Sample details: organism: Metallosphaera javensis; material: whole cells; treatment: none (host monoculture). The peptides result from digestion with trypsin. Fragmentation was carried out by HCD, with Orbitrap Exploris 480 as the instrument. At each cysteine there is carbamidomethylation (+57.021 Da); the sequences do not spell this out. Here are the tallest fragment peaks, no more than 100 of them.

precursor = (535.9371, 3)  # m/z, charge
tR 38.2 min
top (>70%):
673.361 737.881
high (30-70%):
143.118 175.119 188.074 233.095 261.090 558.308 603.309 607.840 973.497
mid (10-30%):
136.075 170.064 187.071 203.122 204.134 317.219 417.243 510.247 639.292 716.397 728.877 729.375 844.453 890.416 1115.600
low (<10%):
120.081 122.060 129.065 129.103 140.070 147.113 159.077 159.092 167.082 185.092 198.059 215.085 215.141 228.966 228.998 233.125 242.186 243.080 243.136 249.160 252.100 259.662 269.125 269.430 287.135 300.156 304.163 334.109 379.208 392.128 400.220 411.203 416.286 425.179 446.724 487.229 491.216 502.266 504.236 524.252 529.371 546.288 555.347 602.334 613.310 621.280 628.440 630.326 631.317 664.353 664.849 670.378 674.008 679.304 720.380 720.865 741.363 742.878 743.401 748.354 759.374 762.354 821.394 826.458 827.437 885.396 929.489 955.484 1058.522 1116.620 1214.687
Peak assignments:
159.077: internal GE-CO
175.119: y1
187.071: internal GE
215.141: internal EL-CO
233.095: a2
242.186: internal VK(me)
243.080: b2-H2O
243.136: internal EL
261.090: b2
287.135: y2-NH3
300.156: internal IGE
304.163: y2
392.128: b3
400.220: y3-NH3
417.243: y3
502.266: internal EMVK(me)
546.288: y4
558.308: y9^2+
603.309: y5
607.840: y10^2+
664.353: y11-H2O^2+
664.849: y11-NH3^2+
673.361: y11^2+
716.397: y6
728.877: y12-H2O^2+
729.375: y12-NH3^2+
737.881: y12^2+
762.354: b6
844.453: y7
890.416: b7
955.484: y8-H2O
973.497: y8
1115.600: y9
1214.687: y10
Proposed peptides:
  MEMVK(me)EQIGELER | 90%
Formula: C67H116N18O23S2 | Order not fixed by the main ion series: none